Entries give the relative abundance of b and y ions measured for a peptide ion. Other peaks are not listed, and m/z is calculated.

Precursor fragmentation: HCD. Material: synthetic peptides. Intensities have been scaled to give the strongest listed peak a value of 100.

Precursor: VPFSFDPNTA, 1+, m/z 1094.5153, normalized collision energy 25
197.13:3%(b2) 344.20:3%(b3)
402.20:24%(y4) 431.23:4%(b4)
517.23:10%(y5) 578.30:7%(b5)
664.29:3%(y6) 693.32:100%(b6)
751.33:6%(y7) 790.38:1%(b7)
898.39:3%(y8) 904.42:8%(b8)
995.45:13%(y9) 1005.47:16%(b9)

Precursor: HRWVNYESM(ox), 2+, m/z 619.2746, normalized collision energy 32
166.05:100%(y1) 253.09:73%(y2)
294.17:28%(b2) 347.18:24%(b5²⁺)
428.71:19%(b6²⁺) 480.25:6%(b3)
493.24:26%(b7²⁺) 536.75:8%(b8²⁺)
579.32:24%(b4) 693.36:50%(b5)
856.42:32%(b6) 985.46:68%(b7)
1072.50:10%(b8) 1100.48:4%(y8)

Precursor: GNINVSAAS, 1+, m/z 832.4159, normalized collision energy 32
172.07:58%(b2) 177.09:8%(y2)
285.16:67%(b3) 335.16:7%(y4)
399.20:64%(b4) 434.22:6%(y5)
498.27:100%(b5) 585.30:18%(b6)
656.34:22%(b7) 727.37:14%(b8)